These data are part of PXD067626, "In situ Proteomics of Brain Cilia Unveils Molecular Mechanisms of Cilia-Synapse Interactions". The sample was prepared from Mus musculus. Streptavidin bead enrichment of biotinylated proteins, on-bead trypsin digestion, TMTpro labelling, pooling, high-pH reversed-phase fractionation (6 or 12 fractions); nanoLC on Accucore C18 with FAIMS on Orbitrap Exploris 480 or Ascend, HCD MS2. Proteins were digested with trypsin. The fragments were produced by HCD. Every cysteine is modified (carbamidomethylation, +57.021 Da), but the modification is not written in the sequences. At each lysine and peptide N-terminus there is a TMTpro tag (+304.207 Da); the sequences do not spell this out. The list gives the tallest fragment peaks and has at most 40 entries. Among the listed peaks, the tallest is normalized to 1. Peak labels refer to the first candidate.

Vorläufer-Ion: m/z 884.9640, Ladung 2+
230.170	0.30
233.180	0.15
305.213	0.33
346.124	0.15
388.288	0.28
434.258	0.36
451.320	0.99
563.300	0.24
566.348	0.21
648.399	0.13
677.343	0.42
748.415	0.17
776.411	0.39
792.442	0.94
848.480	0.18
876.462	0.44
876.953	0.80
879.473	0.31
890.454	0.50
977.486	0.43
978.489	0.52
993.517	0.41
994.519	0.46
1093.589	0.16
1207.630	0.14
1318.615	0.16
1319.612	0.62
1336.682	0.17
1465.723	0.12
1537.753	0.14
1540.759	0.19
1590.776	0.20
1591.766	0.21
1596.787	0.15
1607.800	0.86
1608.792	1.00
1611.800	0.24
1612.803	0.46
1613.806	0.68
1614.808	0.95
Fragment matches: 451.320 (y1+ +K), 566.348 (y2+ +D), 792.442 (y4+ +PE), 879.473 (y5+ +S), 993.517 (y6+ +N), 434.258 (b1+ +E), 563.300 (b2+ +E), 677.343 (b3+ +N), 776.411 (b4+ +V), 890.454 (b5+ +N), 977.486 (b6+ +S), 1318.615 (b9+ +PED), 748.415 (a4+), 305.213 (whole tag), 978.489 (b6+ iso1), 994.519 (y6+ iso1)
Candidate: EENVNSPEDK, 0.99
Modifications: only the fixed ones; Elemental formula: C62[13C]14H123N15[15N]4O28; Calculated mass: 1767.9136 Da; Error: -0.1 ppm; Backbone bonds with an ion: 8 of 9; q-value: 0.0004; Source protein: Transcriptional regulator ATRX (Atrx, Q61687); Residues: 907-916; Precursor neutral mass: 1767.913 Da; Stretches of unproven order: P7-E8